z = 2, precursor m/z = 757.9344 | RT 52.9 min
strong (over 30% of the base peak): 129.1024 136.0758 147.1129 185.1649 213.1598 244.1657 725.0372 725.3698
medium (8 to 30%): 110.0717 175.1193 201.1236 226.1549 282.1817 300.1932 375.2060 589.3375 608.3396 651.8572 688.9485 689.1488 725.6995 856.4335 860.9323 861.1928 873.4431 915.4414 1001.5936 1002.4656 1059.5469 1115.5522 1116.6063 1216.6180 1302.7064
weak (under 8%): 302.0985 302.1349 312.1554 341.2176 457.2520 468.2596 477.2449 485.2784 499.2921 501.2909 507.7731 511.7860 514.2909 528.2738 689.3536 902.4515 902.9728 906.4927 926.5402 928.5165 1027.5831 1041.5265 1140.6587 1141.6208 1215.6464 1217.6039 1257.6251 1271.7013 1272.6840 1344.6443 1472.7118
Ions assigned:
129.10,y1-H2O+
147.11,y1+
185.16,a2+
201.12,internal LS
213.16,b2+
226.15,y2-H2O+
244.17,y2+
282.18,b3-H2O+
300.19,b3+
302.13,internal SVD
375.21,y3+
501.29,y9++
514.29,b5+
589.34,y5+
608.34,y11++
651.86,y12++
1027.58,b10+
1116.61,y10+
1140.66,b11+
1271.70,b12+
1302.71,y12+
Best candidate: VLSVDGNKITIMPK
Match probability: 0.99
Modified residues: none
Chemical formula: C67H119N17O20S
Error: +0.3 ppm
Share of listed intensity explained: 54%
Source protein: Transcription elongation factor SPT5 (Supt5h, O55201)
Organism: Mus musculus
Order not fixed by the main ion series: V1-L2, G6-I9

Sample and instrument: Sample origin: Mus musculus. Conditions of this sample: material: nuclear extract; extract: GFP-trap immunoprecipitate. Cleaved with trypsin. MS2 spectra: HCD, acquired on Q Exactive HF-X.